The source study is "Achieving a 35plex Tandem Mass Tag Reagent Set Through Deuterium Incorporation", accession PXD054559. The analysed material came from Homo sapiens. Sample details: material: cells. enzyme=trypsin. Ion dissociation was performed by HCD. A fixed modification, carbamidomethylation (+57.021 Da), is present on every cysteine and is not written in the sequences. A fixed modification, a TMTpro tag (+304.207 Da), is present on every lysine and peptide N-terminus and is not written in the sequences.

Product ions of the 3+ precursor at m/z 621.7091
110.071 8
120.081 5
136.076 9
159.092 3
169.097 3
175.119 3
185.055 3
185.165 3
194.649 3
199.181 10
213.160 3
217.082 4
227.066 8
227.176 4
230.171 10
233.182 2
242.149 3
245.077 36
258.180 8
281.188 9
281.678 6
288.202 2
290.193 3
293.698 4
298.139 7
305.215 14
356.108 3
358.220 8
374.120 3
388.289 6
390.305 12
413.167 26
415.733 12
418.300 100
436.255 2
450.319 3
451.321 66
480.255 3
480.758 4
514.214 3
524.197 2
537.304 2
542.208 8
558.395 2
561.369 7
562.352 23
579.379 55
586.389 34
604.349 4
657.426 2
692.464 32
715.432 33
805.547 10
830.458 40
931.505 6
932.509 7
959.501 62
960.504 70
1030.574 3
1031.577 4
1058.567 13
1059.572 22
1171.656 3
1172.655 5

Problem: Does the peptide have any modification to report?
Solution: No, there is none to report.

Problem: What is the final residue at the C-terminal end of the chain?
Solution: K, lysine.

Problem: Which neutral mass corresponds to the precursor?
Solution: Using (m/z − 1.00728) × 3, the mass is 1862.105 Da.

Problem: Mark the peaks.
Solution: y(1) +K = 451.321, y(2) +Q = 579.379, y(2)++ = 290.193, y(3) +L = 692.464, y(4) +L = 805.547, b(1) +L = 418.300, b(3) +PA = 586.389, b(4) +E = 715.432, b(5) +D = 830.458, b(6) +E = 959.501, b(7) +V = 1058.567, b(8) +L = 1171.656, y(2)-H2O = 561.369, y(2)-NH3 = 562.352, y(2)-NH3++ = 281.678, a(1) = 390.305, a(3) = 558.395, a(6) = 931.505, a(7) = 1030.574, internal PA = 169.097, internal VL-CO = 185.165, internal LL-CO = 199.181, internal VL = 213.160, internal ED-CO = 217.082, internal ED-H2O = 227.066, internal LL = 227.176, internal LQ = 242.149, internal ED = 245.077, internal PAE = 298.139, internal EDE-H2O = 356.108, internal EDE = 374.120, internal PAED = 413.167, internal PAEDE = 542.208, whole tag = 305.215, b(6) isotope = 960.504, a(7) isotope = 1031.577

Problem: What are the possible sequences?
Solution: LPAEDEVLLQK (99%)

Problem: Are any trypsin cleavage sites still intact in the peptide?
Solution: Zero.